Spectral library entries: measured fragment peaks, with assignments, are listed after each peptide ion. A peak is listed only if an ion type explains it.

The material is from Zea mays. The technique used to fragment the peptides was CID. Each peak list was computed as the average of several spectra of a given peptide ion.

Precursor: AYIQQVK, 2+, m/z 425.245
207.109 44 a2
235.105 52 b2
246.181 61 y2
356.222 158 y3-H2O
357.205 204 y3-NH3
370.197 190 internal IQQ
374.230 122 y3
484.280 271 y4-H2O
485.262 177 y4-NH3
502.289 325 y4
598.346 92 y5-NH3
615.370 999 y5
778.434 175 y6
Posterior probability: 0.99